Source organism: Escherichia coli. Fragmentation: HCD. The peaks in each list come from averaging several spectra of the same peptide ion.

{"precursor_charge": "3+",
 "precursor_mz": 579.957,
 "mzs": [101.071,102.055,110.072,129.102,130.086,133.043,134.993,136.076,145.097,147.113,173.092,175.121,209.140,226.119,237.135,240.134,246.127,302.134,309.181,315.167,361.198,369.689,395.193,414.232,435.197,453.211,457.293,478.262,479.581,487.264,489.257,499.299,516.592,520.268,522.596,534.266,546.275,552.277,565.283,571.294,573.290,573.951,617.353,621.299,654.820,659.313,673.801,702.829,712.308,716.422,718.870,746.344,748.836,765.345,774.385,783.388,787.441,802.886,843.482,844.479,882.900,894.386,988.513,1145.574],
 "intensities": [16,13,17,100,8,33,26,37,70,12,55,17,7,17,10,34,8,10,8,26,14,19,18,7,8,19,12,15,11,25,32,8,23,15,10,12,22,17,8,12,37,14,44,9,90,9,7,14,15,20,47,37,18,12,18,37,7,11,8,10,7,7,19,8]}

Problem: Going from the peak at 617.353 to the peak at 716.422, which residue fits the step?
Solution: It works out to 99.069, which fits valine (V) (residue mass 99.068).

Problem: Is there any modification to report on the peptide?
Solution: Modifications to report: none.

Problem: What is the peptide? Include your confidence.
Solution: TAEKYGDEQVKQWR (confidence 99%)

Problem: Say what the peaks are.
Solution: 175.121 -> y1; 361.198 -> y2; 489.257 -> y3; 617.353 -> y4; 309.181 -> y4(2+); 716.422 -> y5; 844.479 -> y6; 487.264 -> y7(2+); 1145.574 -> y9; 573.290 -> y9(2+); 654.820 -> y10(2+); 718.870 -> y11(2+); 479.581 -> y11(3+); 783.388 -> y12(2+); 522.596 -> y12(3+); 546.275 -> y13(3+); 173.092 -> b2; 302.134 -> b3; 765.345 -> b7; 894.386 -> b8; 414.232 -> y6-17(2+); 478.262 -> y7-18(2+); 774.385 -> y12-18(2+); 145.097 -> a2; 573.951 -> precursor-18(3+); 101.071 -> immonium Q; 102.055 -> immonium E; 136.076 -> immonium Y